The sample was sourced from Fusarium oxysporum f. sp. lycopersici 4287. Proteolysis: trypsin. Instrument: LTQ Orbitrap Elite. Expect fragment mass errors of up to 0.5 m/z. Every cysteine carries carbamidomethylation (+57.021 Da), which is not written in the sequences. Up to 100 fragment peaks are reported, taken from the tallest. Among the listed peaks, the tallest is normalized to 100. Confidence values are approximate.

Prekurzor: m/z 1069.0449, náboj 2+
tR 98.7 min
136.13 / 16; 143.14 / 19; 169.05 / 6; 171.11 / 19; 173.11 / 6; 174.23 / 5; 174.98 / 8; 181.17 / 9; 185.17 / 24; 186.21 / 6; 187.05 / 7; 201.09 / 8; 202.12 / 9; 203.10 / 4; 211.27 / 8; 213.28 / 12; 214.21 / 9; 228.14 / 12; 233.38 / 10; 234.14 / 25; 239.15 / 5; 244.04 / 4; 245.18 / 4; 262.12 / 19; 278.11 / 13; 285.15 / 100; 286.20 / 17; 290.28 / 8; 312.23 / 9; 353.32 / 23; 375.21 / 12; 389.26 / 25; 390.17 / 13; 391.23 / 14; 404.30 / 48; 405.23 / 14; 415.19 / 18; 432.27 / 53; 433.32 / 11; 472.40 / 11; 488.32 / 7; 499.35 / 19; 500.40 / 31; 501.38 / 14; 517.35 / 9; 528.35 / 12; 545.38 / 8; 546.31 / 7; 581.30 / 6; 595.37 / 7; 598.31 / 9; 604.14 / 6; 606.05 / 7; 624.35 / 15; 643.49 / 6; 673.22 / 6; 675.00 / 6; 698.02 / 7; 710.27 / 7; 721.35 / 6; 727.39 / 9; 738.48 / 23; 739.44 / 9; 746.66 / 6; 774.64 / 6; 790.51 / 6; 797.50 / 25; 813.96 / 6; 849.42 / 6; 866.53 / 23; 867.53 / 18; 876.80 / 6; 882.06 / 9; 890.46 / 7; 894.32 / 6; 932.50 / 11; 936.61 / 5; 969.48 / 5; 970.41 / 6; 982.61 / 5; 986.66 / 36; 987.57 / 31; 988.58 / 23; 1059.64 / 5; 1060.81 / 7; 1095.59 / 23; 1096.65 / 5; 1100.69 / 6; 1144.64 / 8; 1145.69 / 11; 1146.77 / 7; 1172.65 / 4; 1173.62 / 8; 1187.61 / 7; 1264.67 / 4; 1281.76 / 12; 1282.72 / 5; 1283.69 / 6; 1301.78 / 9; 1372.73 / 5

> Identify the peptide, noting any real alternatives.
{"GLNFIPTLWNDQPLHTDR": "confident, 99%"}

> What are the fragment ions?
285.15 b3 | 432.27 b4 | 404.30 a4 | 738.48 y6 | 1095.59 y9 | 866.53 y7 | 143.14 a2 | 171.11 b2 | 415.19 b4-NH3 | 624.35 y5-NH3 or b6-H2O | 391.23 y3 | 1281.76 y10 | 528.35 y4 or b5-NH3 | 433.32 b4 13C | 739.44 y6 13C | 517.35 a5 | 290.28 y2 | 545.38 b5 | 698.02 y11++ | 849.42 y7-NH3 | 721.35 y6-NH3 | 1282.72 y10 13C | 1096.65 y9 13C | 1264.67 y10-NH3

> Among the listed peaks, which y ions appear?
y2, y3, y6, y7, y9, y10 and y11.